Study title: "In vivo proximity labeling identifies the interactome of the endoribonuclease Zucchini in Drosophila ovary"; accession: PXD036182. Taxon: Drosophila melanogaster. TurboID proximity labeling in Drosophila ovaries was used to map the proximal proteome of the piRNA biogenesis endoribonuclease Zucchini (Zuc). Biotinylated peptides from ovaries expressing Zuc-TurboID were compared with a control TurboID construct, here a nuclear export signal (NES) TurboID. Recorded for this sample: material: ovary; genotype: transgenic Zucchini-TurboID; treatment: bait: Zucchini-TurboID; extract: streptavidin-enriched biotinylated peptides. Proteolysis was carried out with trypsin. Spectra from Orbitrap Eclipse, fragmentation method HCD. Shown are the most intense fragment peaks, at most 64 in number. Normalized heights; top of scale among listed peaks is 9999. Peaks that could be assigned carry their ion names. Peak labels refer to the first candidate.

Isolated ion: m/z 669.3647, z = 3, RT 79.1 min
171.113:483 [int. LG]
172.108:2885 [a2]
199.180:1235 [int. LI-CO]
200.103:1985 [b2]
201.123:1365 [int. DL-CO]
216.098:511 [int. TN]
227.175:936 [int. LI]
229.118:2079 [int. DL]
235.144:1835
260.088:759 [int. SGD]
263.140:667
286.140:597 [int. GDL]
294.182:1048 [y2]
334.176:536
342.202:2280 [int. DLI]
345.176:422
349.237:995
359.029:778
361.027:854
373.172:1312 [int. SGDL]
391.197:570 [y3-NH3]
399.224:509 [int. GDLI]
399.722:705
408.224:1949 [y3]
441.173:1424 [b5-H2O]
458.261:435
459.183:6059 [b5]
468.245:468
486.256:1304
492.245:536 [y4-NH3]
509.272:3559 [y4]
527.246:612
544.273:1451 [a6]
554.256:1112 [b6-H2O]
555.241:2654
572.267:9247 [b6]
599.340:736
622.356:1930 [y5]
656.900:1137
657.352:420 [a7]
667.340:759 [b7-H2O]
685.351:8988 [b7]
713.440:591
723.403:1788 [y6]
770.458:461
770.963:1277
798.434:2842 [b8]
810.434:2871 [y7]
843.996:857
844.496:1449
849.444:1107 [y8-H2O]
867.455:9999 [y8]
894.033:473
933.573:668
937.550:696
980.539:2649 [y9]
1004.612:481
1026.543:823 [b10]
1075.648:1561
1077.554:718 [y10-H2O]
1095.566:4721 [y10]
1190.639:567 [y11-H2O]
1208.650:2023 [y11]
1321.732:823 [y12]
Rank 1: (+57.02)-AASGDLIIIDLGSTLTNFK, low
Measured neutral mass: 2005.072 Da